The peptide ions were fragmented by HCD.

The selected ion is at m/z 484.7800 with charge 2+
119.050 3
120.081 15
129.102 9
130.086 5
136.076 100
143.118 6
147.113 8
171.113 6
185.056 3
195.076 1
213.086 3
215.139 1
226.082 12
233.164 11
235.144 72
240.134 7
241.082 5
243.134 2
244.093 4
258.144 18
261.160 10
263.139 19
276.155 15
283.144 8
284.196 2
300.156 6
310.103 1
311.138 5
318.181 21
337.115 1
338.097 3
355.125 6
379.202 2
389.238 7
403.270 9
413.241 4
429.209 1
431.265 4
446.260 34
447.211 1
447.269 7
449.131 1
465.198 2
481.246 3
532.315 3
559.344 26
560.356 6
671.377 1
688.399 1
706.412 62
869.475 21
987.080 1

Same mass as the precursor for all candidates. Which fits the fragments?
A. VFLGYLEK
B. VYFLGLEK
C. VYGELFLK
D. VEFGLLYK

VYFLGLEK, listed as B. Matched b and y ions: 4 for A, 8 for B, 4 for C and 2 for D.

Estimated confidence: very likely, 90%
Peak assignments: Imm-Y at 136.076; a2 at 235.144; y6 at 706.412; y4 at 446.260; y5 at 559.344; y7 at 869.475; int FLG at 318.181; b2 at 263.139; y2-H2O at 258.144; y2 at 276.155; Imm-F at 120.081; int FL-CO at 233.164; int FL at 261.160; y1-H2O at 129.102; y1 at 147.113; int YF-CO at 283.144; y3 at 389.238; int GLE at 300.156; int LG at 171.113; int LG-CO at 143.118; int YF at 311.138; y1-NH3 at 130.086; int LGLE at 413.241; int FLGL at 431.265; int YFLG at 481.246; int LGL at 284.196; int LE at 243.134; int LE-CO at 215.139; y6-H2O at 688.399